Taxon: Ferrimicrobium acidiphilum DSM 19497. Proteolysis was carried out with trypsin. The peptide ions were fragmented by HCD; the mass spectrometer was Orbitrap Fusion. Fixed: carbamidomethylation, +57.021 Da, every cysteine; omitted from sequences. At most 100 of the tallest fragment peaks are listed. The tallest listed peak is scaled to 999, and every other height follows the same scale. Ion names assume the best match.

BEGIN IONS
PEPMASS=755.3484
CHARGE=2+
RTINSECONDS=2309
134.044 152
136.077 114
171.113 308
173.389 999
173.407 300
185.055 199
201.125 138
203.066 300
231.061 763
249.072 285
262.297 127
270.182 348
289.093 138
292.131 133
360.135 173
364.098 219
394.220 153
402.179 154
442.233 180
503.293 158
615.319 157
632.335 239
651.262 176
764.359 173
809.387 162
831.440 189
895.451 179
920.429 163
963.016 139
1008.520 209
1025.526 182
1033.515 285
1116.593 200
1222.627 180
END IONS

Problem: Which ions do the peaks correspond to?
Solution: 134.04 = y1 +D, 249.07 = y2 +D, 364.10 = y3 +D, 171.11 = b2 +GL, 270.18 = b3 +V, 632.34 = b6 +YQA, 920.43 = b8 +CQ, 1033.52 = b9 +L, 231.06 = y2-H2O, 615.32 = b6-NH3, 360.14 = int QAC, 402.18 = int CQL, 136.08 = Y immonium

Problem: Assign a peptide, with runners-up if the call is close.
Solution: GLVYQACQLIDDD - near certain